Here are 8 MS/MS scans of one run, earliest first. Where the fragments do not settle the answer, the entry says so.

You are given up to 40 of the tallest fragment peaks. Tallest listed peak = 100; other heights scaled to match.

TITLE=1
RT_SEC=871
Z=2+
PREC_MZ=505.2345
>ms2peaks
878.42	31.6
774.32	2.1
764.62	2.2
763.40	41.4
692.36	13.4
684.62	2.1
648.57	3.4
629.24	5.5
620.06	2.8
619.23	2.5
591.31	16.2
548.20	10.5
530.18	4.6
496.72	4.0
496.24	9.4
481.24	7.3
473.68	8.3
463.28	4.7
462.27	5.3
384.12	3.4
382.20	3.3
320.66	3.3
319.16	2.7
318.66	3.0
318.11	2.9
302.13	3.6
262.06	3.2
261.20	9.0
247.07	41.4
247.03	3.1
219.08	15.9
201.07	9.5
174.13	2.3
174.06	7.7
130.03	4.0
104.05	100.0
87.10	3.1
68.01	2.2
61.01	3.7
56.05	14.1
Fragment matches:
462.27: y4
591.31: y5
692.36: y6
763.40: y7
382.20: y7²⁺
878.42: y8
247.07: b2
318.11: b3
548.20: b5
619.23: b6
530.18: b5-H2O
219.08: a2
496.24: precursor-H2O²⁺
496.72: precursor-NH3²⁺
302.13: internal ATE
104.05: immonium M
Proposed sequence: MDATEAMIK
ID confidence: 0.99
Molecular formula: C41H72N10O15S2
Calculated mass: 1008.4620 Da
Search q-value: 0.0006

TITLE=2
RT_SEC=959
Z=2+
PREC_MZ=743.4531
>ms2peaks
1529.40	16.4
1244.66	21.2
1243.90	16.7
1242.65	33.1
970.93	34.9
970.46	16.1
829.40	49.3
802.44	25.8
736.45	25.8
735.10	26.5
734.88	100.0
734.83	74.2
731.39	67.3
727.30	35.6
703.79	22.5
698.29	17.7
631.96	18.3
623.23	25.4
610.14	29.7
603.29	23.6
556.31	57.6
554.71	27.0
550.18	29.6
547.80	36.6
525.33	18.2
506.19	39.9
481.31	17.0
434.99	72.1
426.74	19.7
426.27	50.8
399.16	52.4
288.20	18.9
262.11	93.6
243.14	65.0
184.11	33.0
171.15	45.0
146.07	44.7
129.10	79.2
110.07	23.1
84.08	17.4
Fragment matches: no assignments
Proposed sequence: unidentified

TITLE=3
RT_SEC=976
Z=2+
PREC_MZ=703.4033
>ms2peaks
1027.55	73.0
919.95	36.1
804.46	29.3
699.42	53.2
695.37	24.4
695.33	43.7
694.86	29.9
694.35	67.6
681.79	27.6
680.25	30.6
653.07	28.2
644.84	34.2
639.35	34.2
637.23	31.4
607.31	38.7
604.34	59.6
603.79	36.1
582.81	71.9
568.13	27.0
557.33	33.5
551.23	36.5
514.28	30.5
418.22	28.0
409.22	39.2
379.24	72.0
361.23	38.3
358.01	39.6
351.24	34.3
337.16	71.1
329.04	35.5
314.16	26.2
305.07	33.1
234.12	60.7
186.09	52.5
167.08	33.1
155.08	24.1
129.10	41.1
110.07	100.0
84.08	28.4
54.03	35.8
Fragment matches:
418.22: y3
1027.55: y9
514.28: y9²⁺
582.81: y10²⁺
639.35: y11²⁺
379.24: b3
604.34: b5
804.46: b7
361.23: b3-H2O
351.24: a3
84.08: immonium K-NH3
110.07: immonium H
Proposed sequence: KIHPQTVIAGWR
ID confidence: 0.90
Molecular formula: C65H104N20O15
Calculated mass: 1404.7990 Da
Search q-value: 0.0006

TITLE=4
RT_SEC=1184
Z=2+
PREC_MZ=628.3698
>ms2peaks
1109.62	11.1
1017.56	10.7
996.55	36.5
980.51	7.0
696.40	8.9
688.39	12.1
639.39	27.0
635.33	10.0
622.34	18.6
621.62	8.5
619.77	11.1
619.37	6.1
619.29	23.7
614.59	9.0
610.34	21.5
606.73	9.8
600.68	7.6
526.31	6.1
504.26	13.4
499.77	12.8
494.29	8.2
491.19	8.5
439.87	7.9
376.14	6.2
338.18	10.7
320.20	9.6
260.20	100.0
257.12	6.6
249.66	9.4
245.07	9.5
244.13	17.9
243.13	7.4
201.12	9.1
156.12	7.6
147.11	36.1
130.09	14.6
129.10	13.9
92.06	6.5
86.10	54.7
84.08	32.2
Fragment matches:
147.11: y1
260.20: y2
504.26: y4
526.31: b4
639.39: b5
320.20: b5²⁺
996.55: b8
1109.62: b9
129.10: y1-H2O
130.09: y1-NH3
619.37: precursor-H2O²⁺
243.13: internal IE
245.07: internal ED
257.12: internal QQ
84.08: immonium K-NH3
86.10: immonium L/I
Proposed sequence: RLQQLIEDLK
ID confidence: 0.99
Molecular formula: C55H98N16O17
Calculated mass: 1254.7296 Da
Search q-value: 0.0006

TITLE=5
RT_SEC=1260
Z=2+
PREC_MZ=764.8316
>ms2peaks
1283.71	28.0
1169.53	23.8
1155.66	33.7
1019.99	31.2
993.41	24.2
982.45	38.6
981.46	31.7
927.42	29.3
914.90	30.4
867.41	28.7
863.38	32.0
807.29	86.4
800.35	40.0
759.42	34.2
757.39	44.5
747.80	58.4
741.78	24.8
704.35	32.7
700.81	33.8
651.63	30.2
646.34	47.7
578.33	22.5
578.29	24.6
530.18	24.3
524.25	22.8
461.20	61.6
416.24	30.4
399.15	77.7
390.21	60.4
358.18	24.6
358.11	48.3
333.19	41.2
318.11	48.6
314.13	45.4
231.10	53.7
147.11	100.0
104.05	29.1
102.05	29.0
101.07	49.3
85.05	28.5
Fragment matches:
147.11: y1
333.19: y2
390.21: y3
704.35: y5
867.41: y6
981.46: y7
1169.53: y9
231.10: b2
399.15: b4-H2O
530.18: b5-H2O
807.29: b7-H2O
102.05: a1
318.11: internal EGM
101.07: immonium Q
104.05: immonium M
Proposed sequence: ETEGMNYWQGWK
ID confidence: 0.99
Molecular formula: C69H93N17O21S
Calculated mass: 1527.6453 Da
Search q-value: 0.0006

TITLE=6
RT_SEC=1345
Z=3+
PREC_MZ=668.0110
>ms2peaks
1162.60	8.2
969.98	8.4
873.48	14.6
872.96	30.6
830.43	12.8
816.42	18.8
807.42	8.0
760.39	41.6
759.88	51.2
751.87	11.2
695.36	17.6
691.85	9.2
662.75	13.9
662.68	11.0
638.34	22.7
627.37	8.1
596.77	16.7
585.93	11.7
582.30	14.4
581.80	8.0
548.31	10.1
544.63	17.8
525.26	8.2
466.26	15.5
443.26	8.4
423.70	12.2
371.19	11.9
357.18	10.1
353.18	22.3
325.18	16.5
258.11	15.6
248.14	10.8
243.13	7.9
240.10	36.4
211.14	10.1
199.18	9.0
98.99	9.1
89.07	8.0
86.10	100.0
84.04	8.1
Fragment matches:
548.31: y5
525.26: y9²⁺
1162.60: y10
581.80: y10²⁺
638.34: y11²⁺
695.36: y12²⁺
759.88: y13²⁺
816.42: y14²⁺
872.96: y15²⁺
258.11: b2
371.19: b3
807.42: y14-H2O²⁺
240.10: b2-H2O
353.18: b3-H2O
466.26: b4-H2O
243.13: internal IE
357.18: internal IEN
443.26: internal KVSQ
86.10: immonium L/I
Proposed sequence: EQLIENLIEEDKVSQSK
ID confidence: 0.99
Molecular formula: C85H144N22O33
Calculated mass: 2001.0266 Da
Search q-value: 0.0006

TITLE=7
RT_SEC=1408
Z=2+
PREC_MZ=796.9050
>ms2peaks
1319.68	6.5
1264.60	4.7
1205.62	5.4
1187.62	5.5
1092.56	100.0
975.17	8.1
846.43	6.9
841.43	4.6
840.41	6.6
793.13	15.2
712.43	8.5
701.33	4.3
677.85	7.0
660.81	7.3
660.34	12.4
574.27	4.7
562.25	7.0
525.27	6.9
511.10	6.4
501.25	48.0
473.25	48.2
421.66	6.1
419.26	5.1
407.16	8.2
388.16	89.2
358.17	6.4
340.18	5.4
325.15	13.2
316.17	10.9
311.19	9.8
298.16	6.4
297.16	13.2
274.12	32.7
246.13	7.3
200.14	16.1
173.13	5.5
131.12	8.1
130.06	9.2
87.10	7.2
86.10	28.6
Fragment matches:
525.27: y4
1092.56: y9
1205.62: y10
1319.68: y11
660.34: y11²⁺
274.12: b2
388.16: b3
501.25: b4
840.41: b7
1187.62: y10-H2O
246.13: a2
473.25: a4
340.18: internal PLE
86.10: immonium L/I
Proposed sequence: LC(cam)NIPLEDLTNYK
ID confidence: 0.90
Molecular formula: C70H113N17O23S
Calculated mass: 1591.7916 Da
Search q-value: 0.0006

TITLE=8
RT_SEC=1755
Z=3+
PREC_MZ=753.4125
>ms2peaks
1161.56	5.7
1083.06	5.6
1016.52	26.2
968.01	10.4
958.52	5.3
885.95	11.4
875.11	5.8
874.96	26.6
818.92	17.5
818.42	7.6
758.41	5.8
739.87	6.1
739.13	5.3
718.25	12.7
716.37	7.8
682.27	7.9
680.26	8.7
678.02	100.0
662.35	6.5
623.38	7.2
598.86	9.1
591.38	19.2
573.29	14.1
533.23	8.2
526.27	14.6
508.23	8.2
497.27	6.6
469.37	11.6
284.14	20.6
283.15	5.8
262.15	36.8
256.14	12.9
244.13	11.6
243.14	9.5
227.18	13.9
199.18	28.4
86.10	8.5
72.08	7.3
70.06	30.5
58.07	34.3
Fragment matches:
262.15: y2
573.29: y5
758.41: y7
958.52: y9
818.42: y16²⁺
874.96: y17²⁺
968.01: y18²⁺
1016.52: y19²⁺
678.02: y19³⁺
227.18: b2
623.38: b5
199.18: a2
244.13: internal TAA
526.27: internal PWLE
70.06: immonium P
72.08: immonium V
86.10: immonium L/I
Proposed sequence: LLPWLEASFTAASLGKPVDSR
ID confidence: 0.90
Molecular formula: C104H164N26O30
Calculated mass: 2257.2107 Da
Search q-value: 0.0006

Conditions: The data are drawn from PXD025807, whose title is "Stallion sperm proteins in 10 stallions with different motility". The sample is from Equus caballus. Experimental condition: material: spermatozoa; method: reversed-phase UHPLC, positive ESI, Q-TOF, auto MS/MS, label-free. Enzymatic digestion was performed using trypsin. Tandem mass spectra were obtained by CID.